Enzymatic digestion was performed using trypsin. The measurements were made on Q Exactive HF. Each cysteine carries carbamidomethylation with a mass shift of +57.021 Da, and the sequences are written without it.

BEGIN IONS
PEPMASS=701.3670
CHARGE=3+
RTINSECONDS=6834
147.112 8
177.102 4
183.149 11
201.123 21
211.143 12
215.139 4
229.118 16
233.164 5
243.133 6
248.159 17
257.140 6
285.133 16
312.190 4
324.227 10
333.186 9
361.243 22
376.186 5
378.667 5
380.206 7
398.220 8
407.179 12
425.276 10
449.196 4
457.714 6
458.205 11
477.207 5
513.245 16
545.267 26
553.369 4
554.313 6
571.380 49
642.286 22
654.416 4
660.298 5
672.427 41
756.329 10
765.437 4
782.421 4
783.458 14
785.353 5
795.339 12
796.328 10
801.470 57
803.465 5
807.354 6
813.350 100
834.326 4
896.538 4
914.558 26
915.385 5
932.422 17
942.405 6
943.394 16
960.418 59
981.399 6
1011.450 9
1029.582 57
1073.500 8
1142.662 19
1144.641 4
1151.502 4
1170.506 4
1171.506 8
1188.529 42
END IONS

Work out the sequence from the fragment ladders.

Precursor m/z 701.3670 at 3+ works out to 2101.079 Da neutral mass.

Here is the y series, read from the C-terminus and starting from water plus a proton (19.018):
y1 147.112: +128.094 = K
y2 248.159: +101.047 = T
y3 361.243: +113.084 = L/I
y5 571.380: +210.137 = tentatively L/I + P, order unknown
y6 672.427: +101.047 = T
y7 801.470: +129.043 = E
y8 914.558: +113.088 = L/I
y9 1029.582: +115.024 = D
y10 1142.662: +113.080 = L/I
Last y ion to MH+: 959.42 = a gap, left open

Stepping through the b ions from the N-terminus, beginning from a proton (1.007):
b2 285.133: +284.126 = tentatively F + H, order unknown
b3 398.220: +113.087 = L/I
b4 513.245: +115.025 = D
b5 642.286: +129.041 = E
b6 756.329: +114.043 = N
b7 813.350: +57.021 = G
b8 960.418: +147.068 = F
b9 1073.500: +113.082 = L/I
b10 1188.529: +115.029 = D

So far the sequence reads <gap 284.126>LDENGFLDLET<gap 210.137>LTK, with masses in place of the unread parts. Each L may be isoleucine.

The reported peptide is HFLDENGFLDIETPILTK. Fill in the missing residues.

284.126 = HF (calculated 284.127)
210.137 = PI (calculated 210.137)
Its calculated mass is 2101.073 Da, and the precursor gives 2101.079.

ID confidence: 0.99
Assignments: y1 147.112 | int PI-CO 183.149 | int LD-CO 201.123 | int PI 211.143 | int LT 215.139 | int LD 229.118 | int IE 243.133 | y2 248.159 | a2 257.140 | b2 285.133 | int TPI 312.190 | int PIL 324.227 | y3 361.243 | int FLD 376.186 | b6^2 378.667 | b3-H2O 380.206 | b3 398.220 | b7^2 407.179 | int TPIL 425.276 | b4 513.245 | y5-H2O 553.369 | y5 571.380 | b5 642.286 | y6-H2O 654.416 | y6 672.427 | b6 756.329 | y7-H2O 783.458 | a7 785.353 | b7-H2O 795.339 | b7-NH3 796.328 | y7 801.470 | b7 813.350 | y8-H2O 896.538 | y8 914.558 | a8 932.422 | b8-H2O 942.405 | b8-NH3 943.394 | b8 960.418 | y9 1029.582 | b9 1073.500 | y10 1142.662 | b10-NH3 1171.506 | b10 1188.529
Probable second peptide in the scan: FGAFHCNFLGFFDPDGTR (3+), giving y3 333.186 | y5 545.267 | b8 981.399 | y9 1011.450 | b10 1151.502